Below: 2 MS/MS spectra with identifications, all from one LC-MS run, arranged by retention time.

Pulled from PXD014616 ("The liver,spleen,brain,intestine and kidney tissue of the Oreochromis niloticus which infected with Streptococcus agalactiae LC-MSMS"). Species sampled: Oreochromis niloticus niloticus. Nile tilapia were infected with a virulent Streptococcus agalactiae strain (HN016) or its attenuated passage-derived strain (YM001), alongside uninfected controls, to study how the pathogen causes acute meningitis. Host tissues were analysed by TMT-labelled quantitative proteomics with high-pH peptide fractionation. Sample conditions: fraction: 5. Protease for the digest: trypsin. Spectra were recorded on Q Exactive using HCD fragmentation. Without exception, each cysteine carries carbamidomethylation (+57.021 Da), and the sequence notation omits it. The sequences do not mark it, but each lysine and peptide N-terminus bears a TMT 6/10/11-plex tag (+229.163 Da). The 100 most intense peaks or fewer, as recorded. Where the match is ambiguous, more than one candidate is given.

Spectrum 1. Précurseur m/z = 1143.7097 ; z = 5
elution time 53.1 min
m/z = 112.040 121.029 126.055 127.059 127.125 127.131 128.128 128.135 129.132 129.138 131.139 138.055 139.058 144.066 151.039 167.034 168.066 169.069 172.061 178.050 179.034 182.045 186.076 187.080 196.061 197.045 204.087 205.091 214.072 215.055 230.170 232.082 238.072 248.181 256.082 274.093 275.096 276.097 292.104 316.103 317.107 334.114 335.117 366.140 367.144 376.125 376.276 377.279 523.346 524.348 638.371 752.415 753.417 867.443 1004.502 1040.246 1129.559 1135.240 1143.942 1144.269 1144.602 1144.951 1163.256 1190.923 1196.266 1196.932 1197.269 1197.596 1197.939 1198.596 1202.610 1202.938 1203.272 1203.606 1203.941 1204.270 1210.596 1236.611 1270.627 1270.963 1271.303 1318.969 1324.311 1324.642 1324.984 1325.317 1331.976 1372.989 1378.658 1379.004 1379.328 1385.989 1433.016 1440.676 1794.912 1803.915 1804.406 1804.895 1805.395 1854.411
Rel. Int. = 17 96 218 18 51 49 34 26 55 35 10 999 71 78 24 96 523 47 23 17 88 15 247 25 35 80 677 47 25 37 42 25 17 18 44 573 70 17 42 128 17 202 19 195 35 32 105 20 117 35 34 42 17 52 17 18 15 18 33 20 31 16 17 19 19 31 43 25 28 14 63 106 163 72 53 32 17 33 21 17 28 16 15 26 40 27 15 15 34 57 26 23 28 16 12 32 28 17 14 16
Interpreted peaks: 376.276 = y_1 +K, 523.346 = y_2 +F, 638.371 = y_3 +D, 752.415 = y_4 +N, 867.443 = y_5 +D, 138.055 = HexNAc fragment, 144.066 = HexNAc fragment, 168.066 = HexNAc-2H2O, 186.076 = HexNAc-H2O, 204.087 = HexNAc, 366.140 = HexHexNAc, 1202.610 = Y1^3, 1324.311 = Y3^3, 230.170 = whole tag, 127.125 = tag reporter, 127.131 = tag reporter, 128.128 = tag reporter, 128.135 = tag reporter, 129.132 = tag reporter, 129.138 = tag reporter, 131.139 = tag reporter, 139.058 = HexNAc fragment iso1, 169.069 = HexNAc-2H2O iso1, 187.080 = HexNAc-H2O iso1, 205.091 = HexNAc iso1, 367.144 = HexHexNAc iso1, 377.279 = y_1 iso1, 524.348 = y_2 iso1, 753.417 = y_4 iso1, 1202.938 = Y1^3 iso1, 1203.272 = Y1^3 iso2, 1203.606 = Y1^3 iso3, 1324.642 = Y3^3 iso1, 1324.984 = Y3^3 iso2, 1325.317 = Y3^3 iso3
Candidate: GHHYLHKDENDTLTSDTIDNDFK carrying about 2312 Da of N-glycan of unsettled composition
Probability: 0.90

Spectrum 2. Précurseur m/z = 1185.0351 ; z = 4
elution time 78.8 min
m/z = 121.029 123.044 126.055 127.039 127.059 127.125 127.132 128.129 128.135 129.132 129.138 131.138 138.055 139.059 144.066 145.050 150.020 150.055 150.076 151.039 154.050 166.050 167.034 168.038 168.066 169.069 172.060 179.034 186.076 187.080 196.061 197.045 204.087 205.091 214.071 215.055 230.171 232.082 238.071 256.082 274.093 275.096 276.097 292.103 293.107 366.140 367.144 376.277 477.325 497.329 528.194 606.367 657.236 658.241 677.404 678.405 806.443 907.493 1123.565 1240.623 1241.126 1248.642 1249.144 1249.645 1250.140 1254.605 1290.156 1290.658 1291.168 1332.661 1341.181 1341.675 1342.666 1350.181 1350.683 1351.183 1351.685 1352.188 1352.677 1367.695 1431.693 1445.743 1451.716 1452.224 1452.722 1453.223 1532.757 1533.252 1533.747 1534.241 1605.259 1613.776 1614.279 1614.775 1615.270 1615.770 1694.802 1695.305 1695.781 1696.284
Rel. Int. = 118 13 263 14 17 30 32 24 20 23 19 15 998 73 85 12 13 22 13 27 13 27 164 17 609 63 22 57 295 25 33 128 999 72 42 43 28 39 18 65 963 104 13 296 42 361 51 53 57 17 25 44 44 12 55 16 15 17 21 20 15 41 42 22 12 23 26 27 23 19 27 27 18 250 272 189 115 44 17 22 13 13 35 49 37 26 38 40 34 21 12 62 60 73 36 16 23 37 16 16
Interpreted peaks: 376.277 = y_1 +K, 477.325 = y_2 +T, 606.367 = y_3 +E, 677.404 = y_4 +A, 806.443 = y_5 +E, 907.493 = y_6 +T, 1123.565 = y_8 +SE, 1254.605 = y_9 +M, 1367.695 = y_10 +L, 497.329 = b_3 +GPI, 138.055 = HexNAc fragment, 144.066 = HexNAc fragment, 168.066 = HexNAc-2H2O, 186.076 = HexNAc-H2O, 204.087 = HexNAc, 366.140 = HexHexNAc, 528.194 = Hex2HexNAc, 1248.642 = Y0^2, 1350.181 = Y1^2, 1451.716 = Y2^2, 1532.757 = Y3^2, 1613.776 = Y4^2, 1694.802 = Y5^2, 230.171 = whole tag, 127.125 = tag reporter, 127.132 = tag reporter, 128.129 = tag reporter, 128.135 = tag reporter, 129.132 = tag reporter, 129.138 = tag reporter, 131.138 = tag reporter, 139.059 = HexNAc fragment iso1, 169.069 = HexNAc-2H2O iso1, 187.080 = HexNAc-H2O iso1, 205.091 = HexNAc iso1, 367.144 = HexHexNAc iso1, 678.405 = y_4 iso1, 1249.144 = Y0^2 iso1, 1249.645 = Y0^2 iso2, 1250.140 = Y0^2 iso3, 1350.683 = Y1^2 iso1, 1351.183 = Y1^2 iso2, 1351.685 = Y1^2 iso3, 1452.224 = Y2^2 iso1, 1452.722 = Y2^2 iso2, 1453.223 = Y2^2 iso3, 1533.252 = Y3^2 iso1, 1533.747 = Y3^2 iso2, 1534.241 = Y3^2 iso3, 1614.279 = Y4^2 iso1, 1614.775 = Y4^2 iso2, 1615.270 = Y4^2 iso3, 1695.305 = Y5^2 iso1
Candidate: GPISCNATVLMSETEAETK plus an N-glycan near 2239 Da; its composition is open, taking the precursor as the M+2 isotope peak
Probability: 0.90